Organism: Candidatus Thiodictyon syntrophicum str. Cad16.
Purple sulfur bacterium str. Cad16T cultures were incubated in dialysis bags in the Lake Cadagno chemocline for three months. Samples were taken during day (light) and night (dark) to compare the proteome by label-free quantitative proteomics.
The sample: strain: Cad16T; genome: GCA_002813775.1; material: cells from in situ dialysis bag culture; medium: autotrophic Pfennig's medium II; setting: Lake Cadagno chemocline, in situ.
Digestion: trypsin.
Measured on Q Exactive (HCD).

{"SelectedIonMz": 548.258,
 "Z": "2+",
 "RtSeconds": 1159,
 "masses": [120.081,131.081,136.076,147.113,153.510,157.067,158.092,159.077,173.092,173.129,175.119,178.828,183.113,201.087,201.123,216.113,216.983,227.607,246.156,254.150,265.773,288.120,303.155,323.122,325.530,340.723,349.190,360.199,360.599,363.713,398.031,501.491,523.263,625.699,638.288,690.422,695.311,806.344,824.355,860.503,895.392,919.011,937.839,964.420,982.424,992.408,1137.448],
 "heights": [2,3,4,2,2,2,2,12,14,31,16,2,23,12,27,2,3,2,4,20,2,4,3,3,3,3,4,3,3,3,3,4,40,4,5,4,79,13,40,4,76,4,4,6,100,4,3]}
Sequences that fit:
1. ISAEGDYNAR | almost certain
PTMs: none; Chemical formula: C45H70N14O18; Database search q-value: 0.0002; Source protein: Tol-Pal system protein TolB (tolB, A0A2K8UBG7); Organism: Candidatus Thiodictyon; Observed mass: 1094.501 Da; Residues whose order the peaks leave open: none
Fragment assignments: 131.081 -> int(SA-CO); 136.076 -> Y immonium; 158.092 -> y1-NH3; 159.077 -> int(SA); 173.092 -> int(AE-CO); 173.129 -> a2; 175.119 -> y1; 183.113 -> b2-H2O; 201.087 -> int(AE); 201.123 -> b2; 246.156 -> y2; 254.150 -> b3-H2O; 288.120 -> int(SAE); 360.199 -> y3; 523.263 -> y4; 638.288 -> y5; 695.311 -> y6; 806.344 -> y7-H2O; 824.355 -> y7; 895.392 -> y8; 964.420 -> y9-H2O; 982.424 -> y9